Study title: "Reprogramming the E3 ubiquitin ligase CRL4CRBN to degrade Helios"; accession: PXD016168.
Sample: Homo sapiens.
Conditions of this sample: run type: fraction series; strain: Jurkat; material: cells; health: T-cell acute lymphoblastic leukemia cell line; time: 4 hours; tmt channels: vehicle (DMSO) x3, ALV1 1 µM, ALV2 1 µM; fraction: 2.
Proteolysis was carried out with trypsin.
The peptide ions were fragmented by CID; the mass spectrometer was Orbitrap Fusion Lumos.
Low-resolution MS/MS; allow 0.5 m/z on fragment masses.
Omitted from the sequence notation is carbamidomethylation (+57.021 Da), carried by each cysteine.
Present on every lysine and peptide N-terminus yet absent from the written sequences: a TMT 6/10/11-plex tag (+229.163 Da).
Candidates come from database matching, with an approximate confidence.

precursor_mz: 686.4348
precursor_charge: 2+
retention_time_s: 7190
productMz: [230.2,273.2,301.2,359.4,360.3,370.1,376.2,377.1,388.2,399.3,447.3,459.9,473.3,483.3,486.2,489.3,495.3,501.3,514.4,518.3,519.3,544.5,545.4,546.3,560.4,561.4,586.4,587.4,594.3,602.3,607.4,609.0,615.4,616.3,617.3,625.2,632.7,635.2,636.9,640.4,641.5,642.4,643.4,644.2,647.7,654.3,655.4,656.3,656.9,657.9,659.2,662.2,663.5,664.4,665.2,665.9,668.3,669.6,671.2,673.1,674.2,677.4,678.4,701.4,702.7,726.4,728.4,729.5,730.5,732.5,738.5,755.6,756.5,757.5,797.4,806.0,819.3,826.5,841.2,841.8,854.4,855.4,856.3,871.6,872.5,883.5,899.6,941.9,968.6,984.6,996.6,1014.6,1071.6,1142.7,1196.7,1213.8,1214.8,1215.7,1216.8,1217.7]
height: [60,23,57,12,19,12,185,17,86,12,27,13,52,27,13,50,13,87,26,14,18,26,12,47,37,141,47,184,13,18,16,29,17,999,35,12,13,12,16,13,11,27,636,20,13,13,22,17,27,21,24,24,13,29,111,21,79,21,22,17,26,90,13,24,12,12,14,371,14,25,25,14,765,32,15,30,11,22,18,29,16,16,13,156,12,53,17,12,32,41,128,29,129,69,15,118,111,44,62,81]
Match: ASIDLPGIK (confident, 99%)
Modified residues: only the fixed ones; Formula: C57[13C]8H112N12[15N]2O17; Calculated mass: 1370.8539 Da; Precursor error: +0.8 ppm; Explained intensity: 66%; Backbone bonds with an ion: 8 of 8; Protein's organism: Homo sapiens; Stretches of unproven order: none
Identified fragments: 616.3 [b4] | 756.5 [y5] | 643.4 [y4] | 729.5 [b5] | 376.2 [y1] | 871.6 [y6] | 1071.6 [y8] | 996.6 [b8] | 677.4 [precursor-H2O^2] | 501.3 [b3] | 388.2 [b2] | 301.2 [b1] | 883.5 [b7] | 473.3 [a3] | 489.3 [y2] | 546.3 [y3] | 984.6 [y7] | 617.3 [b4+i] | 757.5 [y5+i] | 968.6 [a8] | 483.3 [b3-H2O] | 738.5 [y5-H2O] | 701.4 [a5] | 273.2 [a1] | 826.5 [b6] | 644.2 [y4+i] | 377.1 [y1+i] | 730.5 [b5+i] | 872.5 [y6+i]